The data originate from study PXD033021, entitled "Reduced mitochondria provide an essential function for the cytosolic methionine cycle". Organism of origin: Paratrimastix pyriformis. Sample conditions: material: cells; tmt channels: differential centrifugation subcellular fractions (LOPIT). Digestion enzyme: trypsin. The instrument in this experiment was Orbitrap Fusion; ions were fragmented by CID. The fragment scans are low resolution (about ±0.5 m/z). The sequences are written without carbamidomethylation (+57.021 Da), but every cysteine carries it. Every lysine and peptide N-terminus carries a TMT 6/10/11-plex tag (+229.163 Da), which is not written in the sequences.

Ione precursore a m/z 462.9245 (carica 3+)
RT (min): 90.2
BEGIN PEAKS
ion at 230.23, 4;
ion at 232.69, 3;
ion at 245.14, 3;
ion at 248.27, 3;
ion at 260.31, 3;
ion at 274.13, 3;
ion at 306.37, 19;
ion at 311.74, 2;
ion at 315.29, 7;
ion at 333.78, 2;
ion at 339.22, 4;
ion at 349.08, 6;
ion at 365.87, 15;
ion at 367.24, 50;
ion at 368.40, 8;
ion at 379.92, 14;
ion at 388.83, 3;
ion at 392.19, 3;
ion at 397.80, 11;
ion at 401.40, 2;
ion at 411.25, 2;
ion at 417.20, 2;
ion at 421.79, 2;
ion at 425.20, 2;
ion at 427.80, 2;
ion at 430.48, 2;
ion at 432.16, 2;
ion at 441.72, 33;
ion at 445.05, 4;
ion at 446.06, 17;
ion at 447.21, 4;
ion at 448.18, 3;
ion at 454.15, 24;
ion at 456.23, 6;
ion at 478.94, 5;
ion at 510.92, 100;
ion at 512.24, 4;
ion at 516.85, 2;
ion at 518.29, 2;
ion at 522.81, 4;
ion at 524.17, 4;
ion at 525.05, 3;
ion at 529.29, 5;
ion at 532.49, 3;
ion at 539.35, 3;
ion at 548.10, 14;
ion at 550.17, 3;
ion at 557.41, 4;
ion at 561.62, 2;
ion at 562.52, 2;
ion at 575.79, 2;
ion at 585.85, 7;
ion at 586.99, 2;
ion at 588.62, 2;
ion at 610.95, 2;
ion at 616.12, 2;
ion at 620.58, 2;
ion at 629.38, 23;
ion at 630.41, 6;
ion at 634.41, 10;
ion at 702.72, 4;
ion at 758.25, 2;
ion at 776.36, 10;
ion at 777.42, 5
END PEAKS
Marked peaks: y5 = 629.38, y5^2 = 315.29, y6 +F = 776.36, y6^2 = 388.83, y8^2 +PM[Oxidation] = 510.92, b1 +H = 367.24, b3^2 +PM[Oxidation] = 306.37, b4^2 +F = 379.92, a1 = 339.22, b1+i = 368.40, y5+i = 630.41, y6+i = 777.42
Possible sequences:
  HPM[Oxidation]FPMLLR 0.99
PTMs: oxidation on M3
Chemical formula: C61[13C]4H104N15[15N]O13S2
Precursor mass error: +0.1 ppm
Bonds covered: 3 of 8
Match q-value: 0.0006
Observed mass: 1385.752 Da
Residues the ladder does not order: P2-M3, P5-R9